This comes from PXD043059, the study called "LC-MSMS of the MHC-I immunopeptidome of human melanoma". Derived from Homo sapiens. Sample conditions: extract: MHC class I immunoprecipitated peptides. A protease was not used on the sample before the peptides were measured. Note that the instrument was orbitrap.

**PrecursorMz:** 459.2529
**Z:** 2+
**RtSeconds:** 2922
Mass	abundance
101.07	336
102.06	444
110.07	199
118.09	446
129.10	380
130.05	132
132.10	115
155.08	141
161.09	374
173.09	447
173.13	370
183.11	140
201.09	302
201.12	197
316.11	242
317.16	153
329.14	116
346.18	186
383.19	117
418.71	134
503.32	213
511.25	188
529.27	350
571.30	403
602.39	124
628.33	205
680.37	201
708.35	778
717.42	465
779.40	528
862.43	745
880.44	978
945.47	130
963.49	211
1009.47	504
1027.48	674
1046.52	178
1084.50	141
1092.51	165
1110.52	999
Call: AEDVLSGKV, confident, 99%
Chemical formula: C39H68N10O15
Monoisotopic mass: 916.4866 Da
Error: +5.1 ppm
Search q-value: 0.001
From protein: Eukaryotic translation initiation factor 3 subunit F (EIF3F, O00303)
Order taken from the database: A1-E2, L5-K8
Interpreted peaks: 118.09 (y1), 503.32 (y5), 602.39 (y6), 717.42 (y7), 201.09 (b2), 316.11 (b3), 173.09 (a2), 102.06 (Imm-E)